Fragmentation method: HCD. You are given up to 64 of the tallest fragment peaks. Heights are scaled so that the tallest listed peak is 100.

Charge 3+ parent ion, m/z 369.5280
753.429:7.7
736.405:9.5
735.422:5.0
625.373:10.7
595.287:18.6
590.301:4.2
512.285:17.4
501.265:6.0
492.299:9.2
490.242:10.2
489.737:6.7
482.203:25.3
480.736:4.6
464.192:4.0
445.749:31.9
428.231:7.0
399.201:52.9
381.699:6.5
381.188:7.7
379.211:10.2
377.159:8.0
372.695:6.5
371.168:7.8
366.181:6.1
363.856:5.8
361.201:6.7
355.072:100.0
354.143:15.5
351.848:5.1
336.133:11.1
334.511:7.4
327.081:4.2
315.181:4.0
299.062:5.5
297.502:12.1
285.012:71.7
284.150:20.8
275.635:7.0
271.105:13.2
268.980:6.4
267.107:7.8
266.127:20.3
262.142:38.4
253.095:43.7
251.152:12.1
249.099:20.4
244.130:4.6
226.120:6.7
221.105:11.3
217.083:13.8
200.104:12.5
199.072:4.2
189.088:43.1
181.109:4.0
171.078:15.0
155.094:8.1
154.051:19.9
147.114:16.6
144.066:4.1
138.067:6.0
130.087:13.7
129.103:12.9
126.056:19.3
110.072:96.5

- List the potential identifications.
  SEHQLLHDK
Est. probability: 99%

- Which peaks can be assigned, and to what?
  110.072  Imm-H
129.103  y1-H2O
130.087  y1-NH3
147.114  y1
189.088  a2
199.072  b2-H2O
200.104  y3(2+)
217.083  b2
244.130  y2-H2O
251.152  internal LH
253.095  internal HD
262.142  y2
266.127  internal HQ
297.502  y7(3+)
336.133  b3-H2O
354.143  b3
363.856  p-NH3(3+)
366.181  internal LHD
379.211  internal HQL
381.188  y3-H2O
399.201  y3
445.749  y7(2+)
464.192  b4-H2O
480.736  b8(2+)
482.203  b4
492.299  internal HQLL
501.265  y8-H2O(2+)
512.285  y4
595.287  b5
625.373  y5
735.422  y6-H2O
736.405  y6-NH3
753.429  y6